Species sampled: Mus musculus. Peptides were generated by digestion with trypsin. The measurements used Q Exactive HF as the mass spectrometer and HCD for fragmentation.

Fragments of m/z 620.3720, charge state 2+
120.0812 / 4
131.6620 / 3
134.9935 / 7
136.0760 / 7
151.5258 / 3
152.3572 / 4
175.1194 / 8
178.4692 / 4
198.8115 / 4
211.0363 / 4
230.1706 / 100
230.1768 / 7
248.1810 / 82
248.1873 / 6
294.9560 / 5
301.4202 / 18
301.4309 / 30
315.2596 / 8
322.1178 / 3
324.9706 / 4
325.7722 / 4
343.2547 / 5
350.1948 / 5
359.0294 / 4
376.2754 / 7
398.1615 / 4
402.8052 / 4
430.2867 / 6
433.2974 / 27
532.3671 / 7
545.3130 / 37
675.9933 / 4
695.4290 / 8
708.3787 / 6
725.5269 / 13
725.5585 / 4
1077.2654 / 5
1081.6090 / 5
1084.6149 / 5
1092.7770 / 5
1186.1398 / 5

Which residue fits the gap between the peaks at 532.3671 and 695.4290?
Peak-to-peak difference 163.0619; matches tyrosine (Y), residue mass 163.0633.

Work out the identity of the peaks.
376.2754 (y1+ +K[TMT6plex]), 433.2974 (y2+ +G), 532.3671 (y3+ +V), 695.4290 (y4+ +Y), 343.2547 (b1+ +[TMT6plex]-L), 430.2867 (b2+ +S), 545.3130 (b3+ +D), 708.3787 (b4+ +Y), 315.2596 (a1+), 136.0760 (Imm-Y), 230.1706 (cleaved tag)

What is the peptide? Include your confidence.
[TMT6plex]-LSDYVGK[TMT6plex] 0.98

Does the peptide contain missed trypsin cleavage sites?
No site was missed.

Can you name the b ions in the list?
b1, b2, b3 and b4.